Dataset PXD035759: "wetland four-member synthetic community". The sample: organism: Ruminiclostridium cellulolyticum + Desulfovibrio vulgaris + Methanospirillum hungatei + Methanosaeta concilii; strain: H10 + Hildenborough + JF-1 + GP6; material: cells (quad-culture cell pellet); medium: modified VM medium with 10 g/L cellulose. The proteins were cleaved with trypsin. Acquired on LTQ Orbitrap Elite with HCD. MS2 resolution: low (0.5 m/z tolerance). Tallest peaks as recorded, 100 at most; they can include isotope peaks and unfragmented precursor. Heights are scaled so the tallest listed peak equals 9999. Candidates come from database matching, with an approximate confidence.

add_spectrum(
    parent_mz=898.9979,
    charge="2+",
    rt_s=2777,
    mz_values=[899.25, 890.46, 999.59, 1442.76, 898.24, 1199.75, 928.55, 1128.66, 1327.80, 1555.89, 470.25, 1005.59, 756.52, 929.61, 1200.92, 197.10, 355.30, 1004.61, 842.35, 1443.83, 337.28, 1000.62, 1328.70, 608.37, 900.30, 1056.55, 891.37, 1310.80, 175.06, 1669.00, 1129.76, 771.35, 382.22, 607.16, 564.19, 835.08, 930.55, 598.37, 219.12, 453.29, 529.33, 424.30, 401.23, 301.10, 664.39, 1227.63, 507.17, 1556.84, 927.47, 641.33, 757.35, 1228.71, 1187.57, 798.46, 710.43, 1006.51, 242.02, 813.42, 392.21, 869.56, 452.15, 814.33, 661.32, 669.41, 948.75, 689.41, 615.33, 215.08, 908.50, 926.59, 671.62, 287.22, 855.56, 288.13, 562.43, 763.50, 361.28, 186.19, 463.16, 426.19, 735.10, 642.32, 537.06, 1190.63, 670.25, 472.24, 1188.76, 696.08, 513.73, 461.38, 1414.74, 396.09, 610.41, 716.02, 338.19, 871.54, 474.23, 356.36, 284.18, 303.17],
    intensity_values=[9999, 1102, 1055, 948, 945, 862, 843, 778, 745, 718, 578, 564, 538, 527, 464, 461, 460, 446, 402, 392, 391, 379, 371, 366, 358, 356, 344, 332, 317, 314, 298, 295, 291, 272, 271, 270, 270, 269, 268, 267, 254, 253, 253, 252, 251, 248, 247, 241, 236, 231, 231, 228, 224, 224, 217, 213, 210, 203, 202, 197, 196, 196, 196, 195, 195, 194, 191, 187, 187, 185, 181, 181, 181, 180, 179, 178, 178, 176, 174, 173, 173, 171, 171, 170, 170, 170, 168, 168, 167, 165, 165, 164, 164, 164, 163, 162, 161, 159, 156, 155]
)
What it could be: {"KLLDQAEAGDNIGALLR": "near certain"}
Modifications: none
Error: +1.1 ppm
Share of listed intensity explained: 38%
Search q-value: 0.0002
From protein: Elongation factor Tu (tuf, B8I5N8)
Protein's organism: Ruminiclostridium cellulolyticum
Order not fixed by the main ion series: N11-I12
Ion assignments: {"175.06": "y1", "401.23": "y3", "472.24": "y4", "529.33": "y5", "756.52": "y7", "871.54": "y8", "928.55": "y9", "999.59": "y10", "1128.66": "y11", "1199.75": "y12", "1327.80": "y13", "664.39": "y13²⁺", "1442.76": "y14", "1555.89": "y15", "1669.00": "y16", "835.08": "y16²⁺", "355.30": "b3", "470.25": "b4", "598.37": "b5", "669.41": "b6", "798.46": "b7", "869.56": "b8", "926.59": "b9", "337.28": "b3-H2O", "453.29": "b4-NH3", "908.50": "b9-H2O", "890.46": "p-H2O²⁺", "356.36": "b3 isotope", "757.35": "y7 isotope", "929.61": "y9 isotope", "1000.62": "y10 isotope", "1129.76": "y11 isotope", "1200.92": "y12 isotope", "1328.70": "y13 isotope", "1443.83": "y14 isotope", "1556.84": "y15 isotope"}